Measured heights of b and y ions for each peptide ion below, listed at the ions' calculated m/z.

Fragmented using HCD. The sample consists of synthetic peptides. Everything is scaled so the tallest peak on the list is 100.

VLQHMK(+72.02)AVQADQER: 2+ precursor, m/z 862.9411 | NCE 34
175.119	33	y1
213.160	11	b2
341.218	14	b3
432.220	44	y3
478.277	19	b4
547.247	10	y4
609.318	16	b5
618.284	17	y5
692.836	57	y11^2
746.343	33	y6
809.434	15	b6
845.411	51	y7
880.471	14	b7
916.448	66	y8
979.539	10	b8
1116.564	91	y9
1247.605	100	y10
1293.662	7	b11
1384.664	49	y11
1512.722	10	y12

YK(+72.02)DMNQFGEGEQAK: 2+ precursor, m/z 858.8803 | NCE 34
147.113	25	y1
218.150	28	y2
346.208	18	y3
364.187	59	b2
475.251	8	y4
479.214	95	b3
532.273	58	y5
554.257	6	y10^2
610.254	10	b4
661.315	32	y6
718.337	100	y7
724.297	9	b5
852.356	8	b6
865.405	78	y8
993.464	20	y9
1107.506	39	y10
1238.547	27	y11
1353.574	71	y12

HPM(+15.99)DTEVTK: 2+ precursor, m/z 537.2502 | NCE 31
147.113	85	y1
235.119	44	b2
248.160	62	y2
249.094	11	b4^2
347.229	42	y3
364.139	4	b6^2
468.721	100	y8^2
476.271	4	y4
497.181	2	b4
577.319	11	y5
692.346	11	y6
727.272	13	b6
826.340	7	b7
839.382	10	y7
927.388	9	b8
936.434	33	y8

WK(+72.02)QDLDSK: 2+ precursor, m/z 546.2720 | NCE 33
147.113	43	y1
234.145	100	y2
349.172	22	y3
387.203	27	b2
453.232	2	y7^2
462.256	25	y4
515.261	4	b3
577.283	30	y5
630.288	6	b4
705.341	51	y6
905.457	72	y7

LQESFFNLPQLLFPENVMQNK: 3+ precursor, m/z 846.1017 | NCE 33
147.113	10	y1
242.150	30	b2
261.156	11	y2
371.193	6	b3
389.214	9	y3
480.234	28	y8^2
520.255	28	y4
553.769	6	y9^2
605.293	5	b5
619.323	7	y5
733.366	17	y6
752.361	5	b6
862.409	13	y7
866.404	10	b7
959.461	100	y8
979.488	32	b8
1076.541	9	b9
1106.530	41	y9
1204.600	22	b10
1219.614	17	y10
1317.684	4	b11
1332.698	8	y11
1557.809	5	y13